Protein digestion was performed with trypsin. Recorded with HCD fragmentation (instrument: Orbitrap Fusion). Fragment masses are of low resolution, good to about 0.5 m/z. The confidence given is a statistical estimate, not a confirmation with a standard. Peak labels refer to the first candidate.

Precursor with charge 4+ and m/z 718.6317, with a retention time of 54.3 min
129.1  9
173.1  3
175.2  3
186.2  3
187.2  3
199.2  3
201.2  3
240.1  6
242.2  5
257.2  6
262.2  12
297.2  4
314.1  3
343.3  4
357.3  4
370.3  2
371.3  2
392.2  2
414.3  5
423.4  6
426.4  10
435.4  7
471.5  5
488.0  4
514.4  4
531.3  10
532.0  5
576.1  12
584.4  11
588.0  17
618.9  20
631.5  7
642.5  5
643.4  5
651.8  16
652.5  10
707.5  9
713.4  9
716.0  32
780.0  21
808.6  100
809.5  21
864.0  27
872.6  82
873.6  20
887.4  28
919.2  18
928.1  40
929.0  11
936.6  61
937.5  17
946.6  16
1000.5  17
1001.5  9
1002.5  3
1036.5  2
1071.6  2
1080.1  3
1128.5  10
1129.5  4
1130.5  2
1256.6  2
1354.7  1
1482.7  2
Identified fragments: {"175.2": "y(1)", "262.2": "y(2)", "576.1": "y(5)", "423.4": "y(7)(2+)", "531.3": "y(9)(2+)", "588.0": "y(10)(2+)", "651.8": "y(11)(2+)", "716.0": "y(12)(2+)", "780.0": "y(13)(2+)", "808.6": "y(14)(2+)", "872.6": "y(15)(2+)", "936.6": "y(16)(2+)", "1080.1": "y(19)(2+)", "343.3": "b(3)", "414.3": "b(4)", "471.5": "b(5)", "584.4": "b(6)", "713.4": "b(7)", "357.3": "b(7)(2+)", "887.4": "b(9)", "1000.5": "b(10)", "1128.5": "b(11)", "1256.6": "b(12)", "1001.5": "b(10) isotope", "1129.5": "b(11) isotope"}
Proposed sequence: KTLAGLESSIQQGQQQLSELRANESR (confidence 50%) or KTIAGLESSIQQGQQQLSELRANESR (confidence 50%)
The sequence fits with Ile and with Leu.
Observed mass: 2870.498 Da